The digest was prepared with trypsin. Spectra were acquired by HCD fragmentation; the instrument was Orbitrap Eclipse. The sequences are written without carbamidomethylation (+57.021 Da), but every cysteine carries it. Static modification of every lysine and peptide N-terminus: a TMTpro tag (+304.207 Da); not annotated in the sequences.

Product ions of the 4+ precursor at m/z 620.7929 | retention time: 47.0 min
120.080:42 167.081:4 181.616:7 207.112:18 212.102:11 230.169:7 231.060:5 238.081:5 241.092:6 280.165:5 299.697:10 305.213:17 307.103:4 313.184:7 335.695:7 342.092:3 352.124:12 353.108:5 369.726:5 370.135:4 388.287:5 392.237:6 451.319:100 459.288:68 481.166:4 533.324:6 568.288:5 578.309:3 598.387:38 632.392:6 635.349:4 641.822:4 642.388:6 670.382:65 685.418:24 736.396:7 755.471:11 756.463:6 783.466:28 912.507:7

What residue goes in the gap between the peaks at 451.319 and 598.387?
The gap equals 147.068 and corresponds to phenylalanine (F), which has a residue mass of 147.068.

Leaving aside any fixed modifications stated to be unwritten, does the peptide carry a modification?
Yes. Mods: phosphorylation on S7.

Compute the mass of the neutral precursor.
Subtract 1.00728 from the m/z and multiply the result by 4: 2479.142 Da.

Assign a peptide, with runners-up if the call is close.
PGPNIES[Phospho]GNEDDDASFK (confidence 98%)

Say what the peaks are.
| m/z | ion |
|---|---|
| 120.080 | F immonium |
| 212.102 | internal PN |
| 231.060 | internal DD |
| 299.697 | y2++ |
| 305.213 | tag ion |
| 369.726 | y4-H2O++ |
| 451.319 | y1 |
| 459.288 | b2 |
| 598.387 | y2 |
| 642.388 | a4 |
| 670.382 | b4 |
| 685.418 | y3 |
| 755.471 | a5 |
| 783.466 | b5 |
| 912.507 | b6 |

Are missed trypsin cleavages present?
It has none.

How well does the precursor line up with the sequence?
Using the theoretical m/z of 620.7923, one obtains an error of +1.0 ppm.

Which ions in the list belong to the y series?
y1, y2 and y3.